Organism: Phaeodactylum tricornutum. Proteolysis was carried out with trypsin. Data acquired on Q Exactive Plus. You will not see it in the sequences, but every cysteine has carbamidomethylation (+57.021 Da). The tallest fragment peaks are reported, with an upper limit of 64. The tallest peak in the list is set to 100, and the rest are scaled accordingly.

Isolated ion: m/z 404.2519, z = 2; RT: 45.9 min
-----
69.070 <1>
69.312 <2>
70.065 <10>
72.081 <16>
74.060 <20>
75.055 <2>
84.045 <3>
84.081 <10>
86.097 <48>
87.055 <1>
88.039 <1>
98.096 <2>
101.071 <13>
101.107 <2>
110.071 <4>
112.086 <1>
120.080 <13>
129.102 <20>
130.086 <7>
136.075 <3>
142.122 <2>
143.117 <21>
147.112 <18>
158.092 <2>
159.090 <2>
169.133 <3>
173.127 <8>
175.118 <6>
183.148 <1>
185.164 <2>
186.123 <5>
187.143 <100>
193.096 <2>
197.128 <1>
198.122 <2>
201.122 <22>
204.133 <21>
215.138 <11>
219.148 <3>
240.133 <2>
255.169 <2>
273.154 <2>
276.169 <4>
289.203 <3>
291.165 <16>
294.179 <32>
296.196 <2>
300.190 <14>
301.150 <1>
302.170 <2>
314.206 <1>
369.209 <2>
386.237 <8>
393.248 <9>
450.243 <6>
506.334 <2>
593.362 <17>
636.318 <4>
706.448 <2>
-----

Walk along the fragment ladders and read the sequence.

With a charge of 2+, the precursor at m/z 404.2519 amounts to 806.489 Da as a neutral molecule.

With water plus a proton (19.018) as the starting point, the y ladder from the C-terminus reads:
y1 147.112: +128.094 = K
y2 294.179: +147.067 = F
y3 393.248: +99.069 = V
y4 506.334: +113.086 = L/I
y5 593.362: +87.028 = S
y6 706.448: +113.086 = L/I
The last y ion falls 101.05 short of MH+, which corresponds to T

b series (read from the N-terminus; start 1.007, a proton):
b2 215.138: +214.131 = a gap consistent with L/I + T
b3 302.170: +87.032 = S

Spectrum assigned to TLSLVFK (calc. 806.490 Da). Note that the steps do not separate L from I.

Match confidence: 0.99
Labelled peaks: 72.081 = imm(V) | 74.060 = a1 | 84.081 = imm(K-NH3) | 86.097 = imm(L/I) | 101.107 = imm(K) | 120.080 = imm(F) | 129.102 = y1-H2O | 130.086 = y1-NH3 | 147.112 = y1 | 173.127 = LS-CO internal | 187.143 = a2 | 197.128 = b2-H2O | 201.122 = LS internal | 215.138 = b2 | 276.169 = y2-H2O | 294.179 = y2 | 296.196 = LSL-H2O internal | 300.190 = SLV internal | 302.170 = b3 | 314.206 = LSL internal | 393.248 = y3 | 506.334 = y4 | 593.362 = y5 | 706.448 = y6